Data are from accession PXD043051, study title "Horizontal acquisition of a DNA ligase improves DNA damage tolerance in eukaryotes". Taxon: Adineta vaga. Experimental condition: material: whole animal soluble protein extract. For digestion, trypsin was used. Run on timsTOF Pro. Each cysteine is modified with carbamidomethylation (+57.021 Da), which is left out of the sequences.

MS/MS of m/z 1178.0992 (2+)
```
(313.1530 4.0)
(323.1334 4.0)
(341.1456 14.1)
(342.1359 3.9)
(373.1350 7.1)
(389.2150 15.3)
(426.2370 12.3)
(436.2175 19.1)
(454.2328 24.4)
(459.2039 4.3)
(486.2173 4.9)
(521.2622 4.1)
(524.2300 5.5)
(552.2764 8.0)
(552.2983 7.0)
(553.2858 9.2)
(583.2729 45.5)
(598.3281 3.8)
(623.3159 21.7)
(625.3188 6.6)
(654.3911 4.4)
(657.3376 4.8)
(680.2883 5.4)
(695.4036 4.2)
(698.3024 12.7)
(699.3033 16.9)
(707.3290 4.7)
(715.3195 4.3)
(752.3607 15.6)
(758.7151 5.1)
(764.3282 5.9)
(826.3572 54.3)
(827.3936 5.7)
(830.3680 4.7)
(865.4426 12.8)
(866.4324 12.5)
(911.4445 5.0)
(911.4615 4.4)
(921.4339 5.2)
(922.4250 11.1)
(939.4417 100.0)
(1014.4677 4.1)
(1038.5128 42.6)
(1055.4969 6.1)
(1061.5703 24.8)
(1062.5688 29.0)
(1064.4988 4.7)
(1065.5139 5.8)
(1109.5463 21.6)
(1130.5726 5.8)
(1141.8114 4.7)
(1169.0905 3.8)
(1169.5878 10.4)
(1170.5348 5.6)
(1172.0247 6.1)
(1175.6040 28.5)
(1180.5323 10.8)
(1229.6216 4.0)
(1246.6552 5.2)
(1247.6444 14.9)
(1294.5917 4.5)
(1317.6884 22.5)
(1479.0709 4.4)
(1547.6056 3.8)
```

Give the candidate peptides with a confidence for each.
[Gln->pyro-Glu]-QQTLEDQIVAANPVLEAYGNAK (prob. 0.99)

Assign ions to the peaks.
389.2150: y4 | 552.2764: y5 | 623.3159: y6 | 752.3607: y7 | 865.4426: y8 | 1061.5703: y10 | 1175.6040: y11 | 1246.6552: y12 | 1317.6884: y13 | 341.1456: b3 | 454.2328: b4 | 583.2729: b5 | 698.3024: b6 | 826.3572: b7 | 939.4417: b8 | 1038.5128: b9 | 1109.5463: b10 | 1229.6216: y12-17 | 323.1334: b3-18 | 436.2175: b4-18 | 680.2883: b6-18 | 921.4339: b8-18 | 922.4250: b8-17 | 313.1530: a3 | 426.2370: a4 | 911.4445: a8 | 1169.0905: prec-18(2+) | 1169.5878: prec-17(2+) | 373.1350: int(EDQ) | 486.2173: int(LEDQ) | 1062.5688: y10 iso1